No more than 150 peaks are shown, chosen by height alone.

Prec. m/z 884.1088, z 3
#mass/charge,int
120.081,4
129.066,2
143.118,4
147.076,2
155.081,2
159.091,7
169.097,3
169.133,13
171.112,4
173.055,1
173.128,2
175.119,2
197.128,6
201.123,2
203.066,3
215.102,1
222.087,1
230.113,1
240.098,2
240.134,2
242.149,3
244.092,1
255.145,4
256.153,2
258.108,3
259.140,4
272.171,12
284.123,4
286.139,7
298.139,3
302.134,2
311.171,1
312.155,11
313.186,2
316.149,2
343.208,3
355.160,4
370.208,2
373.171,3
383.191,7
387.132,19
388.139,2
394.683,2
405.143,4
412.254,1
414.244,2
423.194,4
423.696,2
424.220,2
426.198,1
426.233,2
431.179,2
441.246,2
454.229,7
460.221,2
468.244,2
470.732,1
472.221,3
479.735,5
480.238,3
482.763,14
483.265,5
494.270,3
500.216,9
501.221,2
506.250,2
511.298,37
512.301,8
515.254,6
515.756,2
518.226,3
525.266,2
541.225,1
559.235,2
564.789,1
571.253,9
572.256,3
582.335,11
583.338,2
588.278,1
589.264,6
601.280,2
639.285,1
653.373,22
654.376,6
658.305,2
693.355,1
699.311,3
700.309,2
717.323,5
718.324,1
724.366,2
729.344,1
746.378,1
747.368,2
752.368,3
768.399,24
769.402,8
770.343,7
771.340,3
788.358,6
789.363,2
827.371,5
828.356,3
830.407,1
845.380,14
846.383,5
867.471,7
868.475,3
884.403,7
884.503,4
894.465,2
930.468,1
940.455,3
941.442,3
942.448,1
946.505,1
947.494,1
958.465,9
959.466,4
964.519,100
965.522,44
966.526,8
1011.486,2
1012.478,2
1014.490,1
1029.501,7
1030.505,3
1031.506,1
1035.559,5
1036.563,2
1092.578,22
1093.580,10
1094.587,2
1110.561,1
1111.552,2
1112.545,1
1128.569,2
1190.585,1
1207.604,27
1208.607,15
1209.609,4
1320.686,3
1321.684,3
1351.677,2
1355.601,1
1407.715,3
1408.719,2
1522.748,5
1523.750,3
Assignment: EQM(ox)LAQAGIAVDSIDGAPVDAAPAAPR
Estimated confidence: confident, 99%
Mods: oxidation on M3
Chemical formula: C112H184N32O40S
Calculated mass: 2649.3068 Da
Precursor mass error: -0.9 ppm
Matched intensity: 88%
Bonds covered: 25 of 26
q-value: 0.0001
Residues whose order the peaks leave open: E1-Q2
Marked peaks: internal AG (129.066), internal GI-CO (143.118), internal AP (169.097), internal PV-CO (169.133), internal GI (171.112), internal DG (173.055), internal SI-CO (173.128), y1+ (175.119), internal PV (197.128), internal SI (201.123), internal DS (203.066), internal VD (215.102), a2+ (230.113), b2-H2O+ (240.098), internal AAP (240.134), internal AGI (242.149), internal DGA (244.092), y2-NH3+ (255.145), y5++ (256.153), b2+ (258.108), y2+ (272.171), internal VDS-H2O (284.123), internal AVD (286.139), internal DSI-H2O (298.139), internal VDS (302.134), internal AAPA (311.171), internal PVD (312.155), internal LAQ (313.186), internal DSI (316.149), y3+ (343.208), internal DAAP (355.160), internal QAGI (370.208), internal AVDS (373.171), internal APVD (383.191), b3-H2O+ (387.132), b3-H2O+ 13C (388.139), b3+ (405.143), y4+ (414.244), internal DSID (431.179), b4-CH4SO+ (454.229), internal QM(ox)LA (460.221), y10++ (482.763), y10++ 13C (483.265), y5-NH3+ (494.270), b4-H2O+ (500.216), b4-H2O+ 13C (501.221), y5+ (511.298), y5+ 13C (512.301), b4+ (518.226), b5-CH4SO+ (525.266), b5-H2O+ (571.253), b5-H2O+ 13C (572.256), y6+ (582.335), y6+ 13C (583.338), b5+ (589.264), y7+ (653.373), y7+ 13C (654.376), b6-H2O+ (699.311), b6-H2O+ 13C (700.309), b6+ (717.323), b6+ 13C (718.324), b7-CH4SO+ (724.366), y8+ (768.399), y8+ 13C (769.402), b7-H2O+ (770.343), b7-H2O+ 13C (771.340), b7+ (788.358), b7+ 13C (789.363), b8-H2O+ (827.371), b8-NH3+ (828.356), b8+ (845.380), b8+ 13C (846.383), y9+ (867.471), y9+ 13C (868.475), y19-H2O++ (894.465), a9+ (930.468), b9-H2O+ (940.455), b9-NH3+ (941.442), b9-NH3+ 13C (942.448), y10-H2O+ (946.505), y10-NH3+ (947.494), b9+ (958.465), b9+ 13C (959.466), y10+ (964.519), y10+ 13C (965.522), y10+ 13C2 (966.526), b10-H2O+ (1011.486), b10+ (1029.501), b10+ 13C (1030.505), b10+ 13C2 (1031.506), y11+ (1035.559), y11+ 13C (1036.563), y12+ (1092.578), y12+ 13C (1093.580), y12+ 13C2 (1094.587), b11-H2O+ (1110.561), b11-NH3+ (1111.552), b11+ (1128.569), y13-NH3+ (1190.585), y13+ (1207.604), y13+ 13C (1208.607), y13+ 13C2 (1209.609), y14+ (1320.686), y14+ 13C (1321.684), y15+ (1407.715), y15+ 13C (1408.719), y16+ (1522.748), y16+ 13C (1523.750)

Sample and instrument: Origin (species): Marchantia polymorpha. Digestion enzyme: trypsin. Acquired on Orbitrap Exploris 480 with HCD.